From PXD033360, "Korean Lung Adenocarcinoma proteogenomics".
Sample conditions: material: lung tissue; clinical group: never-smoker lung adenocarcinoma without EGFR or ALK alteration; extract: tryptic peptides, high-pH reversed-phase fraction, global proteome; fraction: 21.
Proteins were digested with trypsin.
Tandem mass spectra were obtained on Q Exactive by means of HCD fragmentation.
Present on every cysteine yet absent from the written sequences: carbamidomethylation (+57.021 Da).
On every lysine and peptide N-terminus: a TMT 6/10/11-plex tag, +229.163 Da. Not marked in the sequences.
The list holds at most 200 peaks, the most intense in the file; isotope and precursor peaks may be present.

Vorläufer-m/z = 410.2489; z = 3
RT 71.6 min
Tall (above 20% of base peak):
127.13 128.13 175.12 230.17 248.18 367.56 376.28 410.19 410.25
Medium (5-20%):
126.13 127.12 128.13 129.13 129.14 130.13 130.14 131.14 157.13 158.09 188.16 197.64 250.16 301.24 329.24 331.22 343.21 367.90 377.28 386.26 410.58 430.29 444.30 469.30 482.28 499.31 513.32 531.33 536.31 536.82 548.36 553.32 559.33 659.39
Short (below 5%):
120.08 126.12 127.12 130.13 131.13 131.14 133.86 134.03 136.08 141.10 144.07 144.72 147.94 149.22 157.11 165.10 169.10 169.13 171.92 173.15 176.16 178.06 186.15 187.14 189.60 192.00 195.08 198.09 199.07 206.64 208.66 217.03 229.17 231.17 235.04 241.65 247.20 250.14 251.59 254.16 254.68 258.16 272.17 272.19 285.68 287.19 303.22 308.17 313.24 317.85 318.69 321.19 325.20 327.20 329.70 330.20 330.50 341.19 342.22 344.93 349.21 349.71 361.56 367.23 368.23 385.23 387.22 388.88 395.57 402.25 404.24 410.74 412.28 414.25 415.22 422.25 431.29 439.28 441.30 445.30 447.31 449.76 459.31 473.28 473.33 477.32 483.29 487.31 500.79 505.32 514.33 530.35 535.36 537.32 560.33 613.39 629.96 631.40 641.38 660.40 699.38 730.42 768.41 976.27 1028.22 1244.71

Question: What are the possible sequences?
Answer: TISQAPARR (confident)

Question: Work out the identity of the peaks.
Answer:
mz,ion
175.12,y1
402.25,y3
499.31,y4
250.16,y4²⁺
285.68,y5²⁺
349.71,y6²⁺
449.76,y8²⁺
331.22,b1
444.30,b2
531.33,b3
659.39,b4
730.42,b5
157.11,y1-H2O
158.09,y1-NH3
385.23,y3-NH3
482.28,y4-NH3
241.65,y4-NH3²⁺
553.32,y5-NH3
341.19,y6-NH3²⁺
768.41,y7-NH3
513.32,b3-H2O
641.38,b4-H2O
303.22,a1
631.40,a4
404.24,precursor-H2O³⁺
410.25,precursor³⁺
325.20,PAR internal
230.17,cleaved tag
126.12,reporter ion
126.13,reporter ion
127.12,reporter ion
127.12,reporter ion
127.13,reporter ion
128.13,reporter ion
128.13,reporter ion
129.13,reporter ion
129.14,reporter ion
130.13,reporter ion
130.13,reporter ion
130.14,reporter ion
131.13,reporter ion
131.14,reporter ion
131.14,reporter ion
231.17,cleaved tag iso1
410.58,precursor³⁺ iso1
445.30,b2 iso1
483.29,y4-NH3 iso1
514.33,b3-H2O iso1
660.40,b4 iso1